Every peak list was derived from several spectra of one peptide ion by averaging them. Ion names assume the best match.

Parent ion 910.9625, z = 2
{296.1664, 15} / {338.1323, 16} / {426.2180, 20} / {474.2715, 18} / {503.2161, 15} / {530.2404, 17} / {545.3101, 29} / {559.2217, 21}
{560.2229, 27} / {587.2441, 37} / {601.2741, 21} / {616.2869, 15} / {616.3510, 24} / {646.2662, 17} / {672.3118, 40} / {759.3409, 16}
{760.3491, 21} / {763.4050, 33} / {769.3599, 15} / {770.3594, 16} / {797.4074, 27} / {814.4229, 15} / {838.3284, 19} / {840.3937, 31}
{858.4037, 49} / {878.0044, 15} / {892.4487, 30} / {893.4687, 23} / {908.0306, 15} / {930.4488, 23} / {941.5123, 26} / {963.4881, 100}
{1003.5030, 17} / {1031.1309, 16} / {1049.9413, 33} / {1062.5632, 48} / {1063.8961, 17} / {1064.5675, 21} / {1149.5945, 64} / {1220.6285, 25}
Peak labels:
m/z 474.27: y3 +WLR
m/z 545.31: y4 +A
m/z 616.35: y5 +A
m/z 763.41: y6 +F
m/z 892.45: y7 +E
m/z 963.49: y8 +A
m/z 1062.56: y9 +V
m/z 1149.59: y10 +S
m/z 1220.63: y11 +A
m/z 530.24: b5
m/z 601.27: b6 +A
m/z 672.31: b7 +A
m/z 759.34: b8 +S
m/z 858.40: b9 +V
m/z 840.39: b9-H2O
Call: LDVSDAASVAEFAAWLR (secure)
Modifications: none | Formula: C82H125N21O26 | Order taken from the database: L1-D5, W15-R17

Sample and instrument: In terms of species, the sample is from Zea mays. Dissociation method: CID.